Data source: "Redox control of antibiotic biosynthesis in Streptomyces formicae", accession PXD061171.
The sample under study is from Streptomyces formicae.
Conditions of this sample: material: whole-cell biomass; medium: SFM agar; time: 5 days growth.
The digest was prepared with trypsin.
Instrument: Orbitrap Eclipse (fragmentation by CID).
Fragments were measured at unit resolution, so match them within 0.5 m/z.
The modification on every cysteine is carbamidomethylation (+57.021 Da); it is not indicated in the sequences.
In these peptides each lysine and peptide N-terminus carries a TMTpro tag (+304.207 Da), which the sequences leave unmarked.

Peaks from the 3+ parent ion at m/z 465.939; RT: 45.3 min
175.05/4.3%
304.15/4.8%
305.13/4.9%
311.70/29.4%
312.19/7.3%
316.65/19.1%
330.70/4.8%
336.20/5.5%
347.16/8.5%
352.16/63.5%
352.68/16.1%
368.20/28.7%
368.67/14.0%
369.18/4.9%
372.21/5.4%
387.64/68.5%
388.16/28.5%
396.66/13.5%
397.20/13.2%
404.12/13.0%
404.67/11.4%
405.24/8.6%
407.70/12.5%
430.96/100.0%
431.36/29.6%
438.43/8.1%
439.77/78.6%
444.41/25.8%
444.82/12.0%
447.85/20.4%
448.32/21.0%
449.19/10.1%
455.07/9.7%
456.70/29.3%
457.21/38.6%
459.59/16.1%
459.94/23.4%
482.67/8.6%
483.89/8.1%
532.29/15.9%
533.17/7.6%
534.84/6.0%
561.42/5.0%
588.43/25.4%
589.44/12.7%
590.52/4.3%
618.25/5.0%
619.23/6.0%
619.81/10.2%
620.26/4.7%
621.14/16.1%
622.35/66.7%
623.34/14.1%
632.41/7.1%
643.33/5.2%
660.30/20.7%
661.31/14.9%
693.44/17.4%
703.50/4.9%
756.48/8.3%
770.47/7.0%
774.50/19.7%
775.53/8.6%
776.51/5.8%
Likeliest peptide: AGQAAAPPVGPR [0.90]
Annotated peaks:
mz,ion
175.05,y_1 +R
622.35,y_6
311.70,y_6++
693.44,y_7 +A
347.16,y_7++
482.67,y_10++ +QAA
561.42,b_3 +AGQ
632.41,b_4 +A
703.50,b_5 +A
774.50,b_6 +A
387.64,b_6++
623.34,y_6 isotope
775.53,b_6 isotope